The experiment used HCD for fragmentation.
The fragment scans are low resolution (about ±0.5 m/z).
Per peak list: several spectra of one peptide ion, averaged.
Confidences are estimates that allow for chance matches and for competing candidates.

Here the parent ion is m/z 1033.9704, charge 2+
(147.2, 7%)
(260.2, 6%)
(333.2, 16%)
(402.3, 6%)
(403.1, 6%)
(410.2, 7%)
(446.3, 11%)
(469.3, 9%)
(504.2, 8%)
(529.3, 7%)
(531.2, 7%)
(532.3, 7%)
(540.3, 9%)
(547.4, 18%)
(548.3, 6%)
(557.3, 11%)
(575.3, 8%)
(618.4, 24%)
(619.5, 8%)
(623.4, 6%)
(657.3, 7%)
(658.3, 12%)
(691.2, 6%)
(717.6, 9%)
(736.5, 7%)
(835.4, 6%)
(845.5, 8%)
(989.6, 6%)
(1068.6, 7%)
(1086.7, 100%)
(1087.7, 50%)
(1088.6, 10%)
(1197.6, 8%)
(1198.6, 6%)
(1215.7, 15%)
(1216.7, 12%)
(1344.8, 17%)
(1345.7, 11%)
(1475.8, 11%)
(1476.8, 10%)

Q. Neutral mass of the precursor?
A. The m/z less the proton mass (1.00728), all multiplied by 2, is 2065.926 Da.

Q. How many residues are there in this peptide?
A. Number of residues: 21.

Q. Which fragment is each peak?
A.
mz,ion
147.2,y1 +K
333.2,y3 +GE
446.3,y4 +I
547.4,y5 +T
618.4,y6 +A
717.6,y7 +V
845.5,y9 +GA
989.6,y11 +GS
1086.7,y12 +P
1215.7,y13 +E
1344.8,y14 +E
1475.8,y15 +M
529.3,y5-18
1068.6,y12-18
1197.6,y13-18
575.3,b6-17
835.4,b8-17
548.3,y5 M+1
619.5,y6 M+1
1087.7,y12 M+1
1216.7,y13 M+1
1345.7,y14 M+1
1476.8,y15 M+1

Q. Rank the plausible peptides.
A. ANDGSFMEEPGSGAVATIGEK
Confidence: firm, 99%

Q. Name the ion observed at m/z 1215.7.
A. m/z 1215.7 corresponds to y13, i.e. the last 13 residues (EPGSGAVATIGEK), charge 1+.